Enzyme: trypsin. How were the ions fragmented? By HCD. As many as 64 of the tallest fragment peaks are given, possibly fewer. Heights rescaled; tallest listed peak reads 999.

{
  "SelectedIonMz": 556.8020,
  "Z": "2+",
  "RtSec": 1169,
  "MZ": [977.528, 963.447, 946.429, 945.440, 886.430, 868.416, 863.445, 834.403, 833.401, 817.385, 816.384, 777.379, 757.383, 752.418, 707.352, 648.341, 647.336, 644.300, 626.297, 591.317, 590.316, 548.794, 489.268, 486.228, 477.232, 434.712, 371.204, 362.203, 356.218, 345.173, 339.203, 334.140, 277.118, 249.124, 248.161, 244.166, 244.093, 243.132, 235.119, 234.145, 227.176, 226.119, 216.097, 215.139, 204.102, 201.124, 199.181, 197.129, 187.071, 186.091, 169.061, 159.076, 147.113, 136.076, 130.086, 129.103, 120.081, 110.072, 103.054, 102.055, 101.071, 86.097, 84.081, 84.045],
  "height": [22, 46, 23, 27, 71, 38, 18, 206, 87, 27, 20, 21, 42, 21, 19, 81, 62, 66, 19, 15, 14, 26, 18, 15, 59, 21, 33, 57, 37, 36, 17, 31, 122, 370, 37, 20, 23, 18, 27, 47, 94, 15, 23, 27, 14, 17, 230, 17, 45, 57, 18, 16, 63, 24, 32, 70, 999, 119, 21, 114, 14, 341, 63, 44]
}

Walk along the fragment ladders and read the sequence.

From precursor m/z 556.8020 and charge 2+, the neutral mass comes to 1111.589 Da.

y fragments, read from the C-terminus, starting with one water and one proton (19.018):
y1 147.113: +128.095 = K
y2 234.145: +87.032 = S
y3 371.204: +137.059 = H
y4 486.228: +115.024 = D
y6 644.300: +158.072 = a gap that may be A + S, or G + T (this step gives no order)
y7 757.383: +113.083 = L/I
y8 886.430: +129.047 = E
From the final y ion to the full peptide (MH+): 226.17 = possibly L/I + L/I

b-ion ladder, read starting at the N-terminus, from a single proton (1.007):
b2 227.176: +226.169 = possibly L/I + L/I
b3 356.218: +129.042 = E

That gives [226.169 Da]EL[158.072 Da]DHSK; these steps do not settle the rest. Read L as L or I.

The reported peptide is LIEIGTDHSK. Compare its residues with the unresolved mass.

Gap 226.169 -> LI (226.168)
Gap 158.072 -> GT (158.069)
The whole peptide comes to 1111.587 Da, against 1111.589 measured.

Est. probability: 99%
Peak assignments: [(84.045, "imm. E-H2O"), (84.081, "imm. K-NH3"), (86.097, "imm. L/I"), (102.055, "imm. E"), (110.072, "imm. H"), (129.103, "y1-H2O"), (130.086, "y1-NH3"), (147.113, "y1"), (199.181, "a2"), (227.176, "b2"), (234.145, "y2"), (356.218, "b3"), (371.204, "y3"), (434.712, "y8-H2O++"), (486.228, "y4"), (644.300, "y6"), (757.383, "y7"), (868.416, "y8-H2O"), (886.430, "y8")]
Likely co-fragmented peptide: FEGEGLDNTK/2 at m/z 555.26, with y2 248.161, b2 277.118, b3 334.140, y3 362.203, y4 477.232, y5 590.316, y6 647.336, y8 833.401